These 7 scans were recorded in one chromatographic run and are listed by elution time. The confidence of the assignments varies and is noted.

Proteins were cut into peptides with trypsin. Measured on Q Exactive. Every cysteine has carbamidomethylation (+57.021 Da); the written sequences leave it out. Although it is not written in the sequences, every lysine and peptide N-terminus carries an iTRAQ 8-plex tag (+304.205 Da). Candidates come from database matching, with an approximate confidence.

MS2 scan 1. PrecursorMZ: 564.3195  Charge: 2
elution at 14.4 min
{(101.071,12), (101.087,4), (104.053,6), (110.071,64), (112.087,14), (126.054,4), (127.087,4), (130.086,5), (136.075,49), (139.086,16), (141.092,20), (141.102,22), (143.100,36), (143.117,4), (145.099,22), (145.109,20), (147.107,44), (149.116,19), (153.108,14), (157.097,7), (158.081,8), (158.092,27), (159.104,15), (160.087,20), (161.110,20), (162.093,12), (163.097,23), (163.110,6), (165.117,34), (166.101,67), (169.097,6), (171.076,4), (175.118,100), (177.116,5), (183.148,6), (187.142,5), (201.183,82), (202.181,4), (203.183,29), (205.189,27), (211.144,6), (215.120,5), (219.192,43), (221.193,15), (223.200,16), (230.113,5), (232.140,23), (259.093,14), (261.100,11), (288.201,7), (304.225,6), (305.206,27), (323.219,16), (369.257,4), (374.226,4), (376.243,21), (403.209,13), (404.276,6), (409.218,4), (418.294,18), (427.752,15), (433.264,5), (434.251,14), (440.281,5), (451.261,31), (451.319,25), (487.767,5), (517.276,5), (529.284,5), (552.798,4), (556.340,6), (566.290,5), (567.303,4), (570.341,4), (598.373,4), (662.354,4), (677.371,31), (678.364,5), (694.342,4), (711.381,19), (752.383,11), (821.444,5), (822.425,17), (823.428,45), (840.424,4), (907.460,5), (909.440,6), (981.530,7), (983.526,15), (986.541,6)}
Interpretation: ASVDYIR
Confidence: weak
Marked peaks: 175.12 is y1 | 136.08 is Y immonium | 451.26 is y3 | 677.37 is b4 | 158.09 is y1-NH3 | 376.24 is b1 | 822.43 is b5-H2O | 112.09 is R-NH3 immonium | 752.38 is y6 | 288.20 is y2 | 566.29 is y4 | 840.42 is b5

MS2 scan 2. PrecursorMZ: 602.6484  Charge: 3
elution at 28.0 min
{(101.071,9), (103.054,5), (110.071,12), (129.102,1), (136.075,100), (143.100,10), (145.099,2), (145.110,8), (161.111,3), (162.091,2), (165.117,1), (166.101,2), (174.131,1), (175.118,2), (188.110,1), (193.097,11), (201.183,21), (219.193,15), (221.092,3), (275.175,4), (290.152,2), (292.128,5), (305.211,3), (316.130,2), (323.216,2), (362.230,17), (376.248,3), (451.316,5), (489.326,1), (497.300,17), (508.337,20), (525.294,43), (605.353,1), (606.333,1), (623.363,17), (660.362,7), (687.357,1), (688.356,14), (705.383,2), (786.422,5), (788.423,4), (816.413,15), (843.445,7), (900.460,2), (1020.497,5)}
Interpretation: GYYQFGYDGK
Confidence: very strong
Calculated monoisotopic mass: 1804.9246 Da | Backbone bonds with an ion: 9 of 9 | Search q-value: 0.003
Marked peaks: 136.08 is Y immonium | 525.29 is b2 | 508.34 is y2 | 497.30 is a2 | 362.23 is b1 | 623.36 is y3 | 816.41 is b4 | 688.36 is b3 | 193.10 is int. GY-CO | 101.07 is Q immonium | 660.36 is a3 | 843.45 is y5 | 1020.50 is b6 | 292.13 is int. YQ | 451.32 is y1 | 786.42 is y4 | 788.42 is a4 | 305.21 is whole tag | 221.09 is int. GY | 606.33 is y3-NH3 | 605.35 is y3-H2O

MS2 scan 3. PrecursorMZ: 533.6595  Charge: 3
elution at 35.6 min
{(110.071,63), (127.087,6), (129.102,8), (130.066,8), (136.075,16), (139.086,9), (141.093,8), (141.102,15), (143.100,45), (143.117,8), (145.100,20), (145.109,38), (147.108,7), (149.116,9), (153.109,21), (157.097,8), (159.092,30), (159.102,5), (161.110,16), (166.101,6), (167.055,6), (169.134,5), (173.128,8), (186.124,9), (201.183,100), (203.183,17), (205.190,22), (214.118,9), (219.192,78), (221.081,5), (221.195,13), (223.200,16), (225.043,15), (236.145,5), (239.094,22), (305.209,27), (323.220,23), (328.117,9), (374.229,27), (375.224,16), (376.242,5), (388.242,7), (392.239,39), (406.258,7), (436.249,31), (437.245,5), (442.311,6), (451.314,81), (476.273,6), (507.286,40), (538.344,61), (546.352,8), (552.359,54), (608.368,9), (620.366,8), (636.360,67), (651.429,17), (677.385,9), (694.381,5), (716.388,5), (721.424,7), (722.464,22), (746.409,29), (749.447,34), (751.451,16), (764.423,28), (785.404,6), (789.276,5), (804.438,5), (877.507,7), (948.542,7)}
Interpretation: no reliable match

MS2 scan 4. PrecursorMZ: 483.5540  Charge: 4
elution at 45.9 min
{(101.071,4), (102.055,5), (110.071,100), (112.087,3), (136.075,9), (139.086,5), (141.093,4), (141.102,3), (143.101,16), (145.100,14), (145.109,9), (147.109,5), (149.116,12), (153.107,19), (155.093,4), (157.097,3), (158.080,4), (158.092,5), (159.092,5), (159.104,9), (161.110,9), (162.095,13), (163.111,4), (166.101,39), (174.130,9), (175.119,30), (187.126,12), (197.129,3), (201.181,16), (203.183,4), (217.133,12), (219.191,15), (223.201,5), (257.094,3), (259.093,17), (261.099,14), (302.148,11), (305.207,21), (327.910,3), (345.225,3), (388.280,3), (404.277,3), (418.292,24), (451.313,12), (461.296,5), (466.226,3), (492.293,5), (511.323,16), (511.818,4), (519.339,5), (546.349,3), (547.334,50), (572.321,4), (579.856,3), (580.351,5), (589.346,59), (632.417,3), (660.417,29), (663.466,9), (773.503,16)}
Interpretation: not identified

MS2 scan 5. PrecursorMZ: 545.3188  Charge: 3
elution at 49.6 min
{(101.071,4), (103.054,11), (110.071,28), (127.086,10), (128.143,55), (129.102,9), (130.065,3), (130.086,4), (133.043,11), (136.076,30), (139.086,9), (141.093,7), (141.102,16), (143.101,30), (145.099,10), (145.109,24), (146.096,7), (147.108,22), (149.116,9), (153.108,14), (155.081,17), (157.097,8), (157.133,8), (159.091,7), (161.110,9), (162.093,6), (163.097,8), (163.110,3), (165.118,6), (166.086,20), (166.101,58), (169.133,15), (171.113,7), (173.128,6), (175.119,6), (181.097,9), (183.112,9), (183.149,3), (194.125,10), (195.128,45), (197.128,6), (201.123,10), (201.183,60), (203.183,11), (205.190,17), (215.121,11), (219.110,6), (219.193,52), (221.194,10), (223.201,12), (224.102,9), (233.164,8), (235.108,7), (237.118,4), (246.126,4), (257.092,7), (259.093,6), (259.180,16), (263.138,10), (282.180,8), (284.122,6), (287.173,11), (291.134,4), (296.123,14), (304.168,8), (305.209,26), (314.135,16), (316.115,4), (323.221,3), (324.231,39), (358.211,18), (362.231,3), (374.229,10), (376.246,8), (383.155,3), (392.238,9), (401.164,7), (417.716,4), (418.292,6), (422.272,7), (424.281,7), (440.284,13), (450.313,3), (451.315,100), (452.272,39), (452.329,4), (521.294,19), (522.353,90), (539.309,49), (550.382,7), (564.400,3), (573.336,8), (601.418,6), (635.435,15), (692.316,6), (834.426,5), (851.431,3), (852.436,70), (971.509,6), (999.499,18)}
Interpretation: FSPTDFLAK
Confidence: strong
Calculated monoisotopic mass: 1632.9337 Da | Backbone bonds with an ion: 5 of 8 | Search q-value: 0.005
Marked peaks: 451.32 is y1 | 522.35 is y2 | 852.44 is b5 | 539.31 is b2 | 305.21 is whole tag | 521.29 is b2-H2O | 999.50 is b6 | 635.44 is y3 | 424.28 is a1 | 401.16 is int. SPTD | 971.51 is a6 | 834.43 is b5-H2O

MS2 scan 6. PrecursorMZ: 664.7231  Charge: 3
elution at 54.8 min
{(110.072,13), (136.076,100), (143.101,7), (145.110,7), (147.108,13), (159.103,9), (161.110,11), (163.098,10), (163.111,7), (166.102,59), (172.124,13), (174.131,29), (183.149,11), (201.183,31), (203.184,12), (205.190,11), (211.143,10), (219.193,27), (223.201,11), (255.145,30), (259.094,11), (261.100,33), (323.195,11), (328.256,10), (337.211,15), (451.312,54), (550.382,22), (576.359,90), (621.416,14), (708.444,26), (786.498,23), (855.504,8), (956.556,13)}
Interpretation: TGLPLSTYFSAVK
Confidence: strong
Calculated monoisotopic mass: 1991.1553 Da | Backbone bonds with an ion: 7 of 12 | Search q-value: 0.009
Marked peaks: 136.08 is Y immonium | 576.36 is b3 | 451.31 is y1 | 708.44 is y4 | 786.50 is b5 | 550.38 is y2 | 621.42 is y3 | 956.56 is b7-H2O | 211.14 is int. LP | 855.50 is y5

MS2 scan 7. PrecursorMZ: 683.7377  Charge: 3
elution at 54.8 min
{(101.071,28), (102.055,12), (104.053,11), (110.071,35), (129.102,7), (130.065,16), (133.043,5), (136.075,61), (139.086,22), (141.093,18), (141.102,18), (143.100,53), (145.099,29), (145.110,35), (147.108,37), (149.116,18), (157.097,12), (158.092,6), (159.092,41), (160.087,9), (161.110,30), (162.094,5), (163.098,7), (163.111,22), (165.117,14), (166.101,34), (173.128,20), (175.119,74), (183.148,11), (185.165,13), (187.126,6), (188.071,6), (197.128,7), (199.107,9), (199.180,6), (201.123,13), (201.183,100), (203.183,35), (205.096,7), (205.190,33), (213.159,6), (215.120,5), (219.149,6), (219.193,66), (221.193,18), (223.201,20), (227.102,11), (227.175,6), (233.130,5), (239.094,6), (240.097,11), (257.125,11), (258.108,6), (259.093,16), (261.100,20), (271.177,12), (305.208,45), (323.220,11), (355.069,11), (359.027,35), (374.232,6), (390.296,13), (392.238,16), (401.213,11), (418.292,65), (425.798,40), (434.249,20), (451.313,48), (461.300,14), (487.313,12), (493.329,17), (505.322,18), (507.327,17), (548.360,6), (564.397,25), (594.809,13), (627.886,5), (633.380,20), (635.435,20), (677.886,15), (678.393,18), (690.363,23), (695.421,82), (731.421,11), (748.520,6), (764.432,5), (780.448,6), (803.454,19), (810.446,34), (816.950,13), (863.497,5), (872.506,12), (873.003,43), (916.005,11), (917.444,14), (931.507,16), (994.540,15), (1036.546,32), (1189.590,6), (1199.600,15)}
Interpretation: EQQLQQELLALK
Confidence: strong
Calculated monoisotopic mass: 2048.2091 Da | Backbone bonds with an ion: 8 of 11 | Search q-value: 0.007
Marked peaks: 451.31 is y1 | 305.21 is whole tag | 101.07 is Q immonium | 564.40 is y2 | 690.36 is b3 | 434.25 is b1 | 635.44 is y3 | 803.45 is b4 | 931.51 is b5 | 487.31 is y6-NH3++ | 102.06 is E immonium | 748.52 is y4